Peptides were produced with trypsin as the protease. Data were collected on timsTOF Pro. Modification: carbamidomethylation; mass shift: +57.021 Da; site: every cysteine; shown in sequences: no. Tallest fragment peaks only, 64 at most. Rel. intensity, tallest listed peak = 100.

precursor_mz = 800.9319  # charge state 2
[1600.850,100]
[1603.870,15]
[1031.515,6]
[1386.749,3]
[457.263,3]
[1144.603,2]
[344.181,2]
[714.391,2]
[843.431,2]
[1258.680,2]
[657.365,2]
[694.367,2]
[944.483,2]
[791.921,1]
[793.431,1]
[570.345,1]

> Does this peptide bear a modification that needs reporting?
Modifications to report: none.

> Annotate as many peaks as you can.
- y5, 657.365
- y6 +G, 714.391
- y7 +E, 843.431
- y9 +ST, 1031.515
- y10 +I, 1144.603
- y12 +EL, 1386.749
- b3 +TLE, 344.181
- b4 +L, 457.263
- b5 +I, 570.345
- b9, 944.483
- precursor-H2O^2, 791.921
- precursor, 1600.850

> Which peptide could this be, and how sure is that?
TLELISTEGERQPK
ID confidence: 99%

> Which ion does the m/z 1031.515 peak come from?
What appears at m/z 1031.515 is y9, namely the last 9 residues (STEGERQPK), charge 1+.